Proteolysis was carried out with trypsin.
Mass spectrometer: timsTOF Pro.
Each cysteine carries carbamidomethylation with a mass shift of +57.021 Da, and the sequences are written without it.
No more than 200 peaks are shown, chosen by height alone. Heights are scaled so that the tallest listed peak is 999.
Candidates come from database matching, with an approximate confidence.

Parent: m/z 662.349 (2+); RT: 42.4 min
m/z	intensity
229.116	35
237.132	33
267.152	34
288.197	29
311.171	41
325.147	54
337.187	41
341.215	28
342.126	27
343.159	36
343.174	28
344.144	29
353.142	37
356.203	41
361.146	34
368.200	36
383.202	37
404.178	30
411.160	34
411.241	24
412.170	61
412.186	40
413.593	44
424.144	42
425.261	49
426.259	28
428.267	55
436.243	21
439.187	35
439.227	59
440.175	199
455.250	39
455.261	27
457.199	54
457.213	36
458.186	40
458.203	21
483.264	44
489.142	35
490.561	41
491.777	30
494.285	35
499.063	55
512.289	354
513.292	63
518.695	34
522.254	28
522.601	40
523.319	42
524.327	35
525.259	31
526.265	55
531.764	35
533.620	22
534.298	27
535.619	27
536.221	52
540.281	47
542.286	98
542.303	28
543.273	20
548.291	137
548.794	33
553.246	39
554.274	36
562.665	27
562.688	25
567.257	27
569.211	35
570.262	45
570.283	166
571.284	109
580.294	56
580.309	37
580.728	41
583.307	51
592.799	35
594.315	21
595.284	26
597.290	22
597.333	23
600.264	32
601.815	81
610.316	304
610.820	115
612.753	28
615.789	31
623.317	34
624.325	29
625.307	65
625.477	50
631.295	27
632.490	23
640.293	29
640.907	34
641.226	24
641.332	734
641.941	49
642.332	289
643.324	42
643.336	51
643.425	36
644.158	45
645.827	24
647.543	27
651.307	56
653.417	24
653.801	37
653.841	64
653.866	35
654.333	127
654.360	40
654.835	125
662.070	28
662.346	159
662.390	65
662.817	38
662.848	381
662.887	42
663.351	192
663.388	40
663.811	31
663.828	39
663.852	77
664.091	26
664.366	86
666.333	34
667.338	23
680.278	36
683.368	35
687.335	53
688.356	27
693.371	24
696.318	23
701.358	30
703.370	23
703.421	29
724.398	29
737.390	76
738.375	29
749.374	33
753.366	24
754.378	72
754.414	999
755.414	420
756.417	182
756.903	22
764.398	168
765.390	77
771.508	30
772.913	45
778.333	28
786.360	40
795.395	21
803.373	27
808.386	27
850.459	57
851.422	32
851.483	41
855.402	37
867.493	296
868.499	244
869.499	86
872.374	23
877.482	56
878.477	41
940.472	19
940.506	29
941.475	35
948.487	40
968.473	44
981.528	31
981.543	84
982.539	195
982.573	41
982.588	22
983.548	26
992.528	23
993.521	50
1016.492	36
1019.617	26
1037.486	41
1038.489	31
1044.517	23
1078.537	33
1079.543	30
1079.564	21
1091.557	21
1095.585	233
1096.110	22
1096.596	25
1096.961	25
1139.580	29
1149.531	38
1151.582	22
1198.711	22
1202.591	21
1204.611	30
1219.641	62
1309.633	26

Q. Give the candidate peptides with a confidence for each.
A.
1. DLNNLLESHLR, 99%

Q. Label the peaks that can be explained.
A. 229.116: b2, 288.197: y2, 325.147: b3-H2O, 341.215: internal NLL, 343.159: b3, 425.261: y3, 439.187: b4-H2O, 440.175: b4-NH3, 455.261: internal LNNL, 457.199: b4, 458.203: b4 isotope, 494.285: y4-H2O, 512.289: y4, 513.292: y4 isotope, 542.286: a5, 548.291: y9²⁺, 548.794: y9²⁺ isotope, 570.283: b5, 571.284: b5 isotope, 623.317: y5-H2O, 641.332: y5, 642.332: y5 isotope, 643.336: y5 2nd isotope, 653.841: p-NH3²⁺, 662.346: p²⁺, 666.333: b6-NH3, 667.338: b6-NH3 isotope, 683.368: b6, 737.390: y6-NH3, 754.414: y6, 755.414: y6 isotope, 756.417: y6 2nd isotope, 795.395: b7-NH3, 850.459: y7-NH3, 867.493: y7, 868.499: y7 isotope, 869.499: y7 2nd isotope, 981.543: y8, 1095.585: y9, 1096.596: y9 isotope